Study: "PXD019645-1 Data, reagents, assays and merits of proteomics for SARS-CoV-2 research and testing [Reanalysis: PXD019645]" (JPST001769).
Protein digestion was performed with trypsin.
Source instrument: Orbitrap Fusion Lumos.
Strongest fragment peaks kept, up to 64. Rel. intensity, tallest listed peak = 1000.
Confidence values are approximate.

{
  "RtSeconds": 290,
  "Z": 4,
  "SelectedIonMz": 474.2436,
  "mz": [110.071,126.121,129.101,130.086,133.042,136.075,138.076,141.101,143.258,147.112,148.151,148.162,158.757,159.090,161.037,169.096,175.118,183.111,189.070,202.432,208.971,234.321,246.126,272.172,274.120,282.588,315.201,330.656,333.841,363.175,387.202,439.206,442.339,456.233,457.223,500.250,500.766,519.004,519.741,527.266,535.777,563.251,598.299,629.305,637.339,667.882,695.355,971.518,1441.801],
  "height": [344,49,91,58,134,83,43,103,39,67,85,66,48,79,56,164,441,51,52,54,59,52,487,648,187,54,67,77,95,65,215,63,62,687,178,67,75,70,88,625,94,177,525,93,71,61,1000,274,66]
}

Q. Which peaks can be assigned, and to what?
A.
695.355: y7
456.233: y4
527.266: y5
598.299: y6
246.126: a2
175.118: y1
110.071: H immonium
387.202: b3
274.120: b2
563.251: int PAGHAE
169.096: int PA
133.042: a1
141.101: int PA-CO
333.841: b9+++
535.777: b10++
629.305: y13++
637.339: b5
363.175: int HPAG
439.206: y4-NH3

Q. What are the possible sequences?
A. C[Carbamidomethyl]LLLHPAGHAEPAAGSHR 0.99

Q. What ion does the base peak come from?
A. m/z: 695.355 | Ion: y7 | Description: the last 7 residues (PAAGSHR), charge 1+

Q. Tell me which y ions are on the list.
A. y1, y4, y5, y6, y7 and y13.

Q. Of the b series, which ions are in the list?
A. b2, b3, b5, b9 and b10.